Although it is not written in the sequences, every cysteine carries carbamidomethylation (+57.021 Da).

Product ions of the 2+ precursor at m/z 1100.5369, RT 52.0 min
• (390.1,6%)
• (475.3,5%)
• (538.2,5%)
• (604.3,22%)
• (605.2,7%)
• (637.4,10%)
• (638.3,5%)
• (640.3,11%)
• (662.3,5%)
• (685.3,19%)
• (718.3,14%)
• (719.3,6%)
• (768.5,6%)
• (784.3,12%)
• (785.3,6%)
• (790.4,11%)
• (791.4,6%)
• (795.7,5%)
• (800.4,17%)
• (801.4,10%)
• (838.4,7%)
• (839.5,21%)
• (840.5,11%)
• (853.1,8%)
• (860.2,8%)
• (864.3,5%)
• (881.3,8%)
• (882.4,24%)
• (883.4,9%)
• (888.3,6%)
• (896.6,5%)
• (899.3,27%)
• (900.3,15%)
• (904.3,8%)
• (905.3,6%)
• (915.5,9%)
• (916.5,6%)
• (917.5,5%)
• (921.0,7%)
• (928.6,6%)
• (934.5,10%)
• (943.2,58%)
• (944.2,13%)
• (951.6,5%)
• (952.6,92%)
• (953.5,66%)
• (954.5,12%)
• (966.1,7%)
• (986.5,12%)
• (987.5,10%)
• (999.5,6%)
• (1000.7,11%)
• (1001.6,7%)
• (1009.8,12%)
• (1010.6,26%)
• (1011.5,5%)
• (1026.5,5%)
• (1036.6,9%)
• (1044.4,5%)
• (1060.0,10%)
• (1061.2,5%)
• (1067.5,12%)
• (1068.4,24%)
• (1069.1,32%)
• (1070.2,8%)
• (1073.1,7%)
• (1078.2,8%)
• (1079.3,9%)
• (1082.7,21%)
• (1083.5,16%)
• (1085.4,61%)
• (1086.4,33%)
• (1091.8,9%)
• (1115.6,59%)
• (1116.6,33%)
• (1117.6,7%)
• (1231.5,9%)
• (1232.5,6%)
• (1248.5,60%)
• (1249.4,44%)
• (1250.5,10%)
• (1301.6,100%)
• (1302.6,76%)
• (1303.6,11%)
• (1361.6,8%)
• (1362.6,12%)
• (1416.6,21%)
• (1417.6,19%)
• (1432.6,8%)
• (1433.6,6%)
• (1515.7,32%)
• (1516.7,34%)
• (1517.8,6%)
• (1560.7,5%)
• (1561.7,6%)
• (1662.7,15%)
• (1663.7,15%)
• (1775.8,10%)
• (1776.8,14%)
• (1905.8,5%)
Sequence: SLDPVQKALYWDVM(ox)LENY [99%]
Mods: oxidation on M14 | Elemental formula: C101H150N22O31S | Monoisotopic mass: 2199.0558 Da | Error: +1.6 ppm | Intensity explained: 68% | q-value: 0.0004 | Measured neutral mass: 2199.059 Da | Termini: one end was not made by the enzyme
What each peak is: b11 = 1301.6; b9 = 952.6; b11 M+1 = 1302.6; b9 M+1 = 953.5; y8 = 1085.4; y9 = 1248.5; b10 = 1115.6; y15(2+) = 943.2; y9 M+1 = 1249.4; b13 M+1 = 1516.7; y8 M+1 = 1086.4; b10 M+1 = 1116.6; b13 = 1515.7; y7 = 899.3; y8-NH3 = 1068.4; y7-NH3 = 882.4; b12 = 1416.6; b8 = 839.5; b12 M+1 = 1417.6; y5 = 685.3; b14 M+1 = 1663.7; y7 M+1 = 900.3; b14 = 1662.7; b15 M+1 = 1776.8; y6 = 784.3; y8-H2O = 1067.5; b6 = 640.3; y16(2+) = 1000.7; b8 M+1 = 840.5; b15 = 1775.8; b9-H2O = 934.5; y7-NH3 M+1 = 883.4; y9-NH3 = 1231.5; prec-H2O(2+) = 1091.8; y10 = 1361.6; y11 = 1432.6; y7-H2O = 881.3; y9-NH3 M+1 = 1232.5; y11 M+1 = 1433.6; b7 = 768.5; y6 M+1 = 785.3; y4 = 538.2; y12 = 1560.7

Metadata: Conditions of this sample: run type: standard; material: synthetic tryptic peptide pool. Measured on Orbitrap Fusion ETD (CID). MS2 resolution: low (0.5 m/z tolerance). The sample consists of synthetic peptides.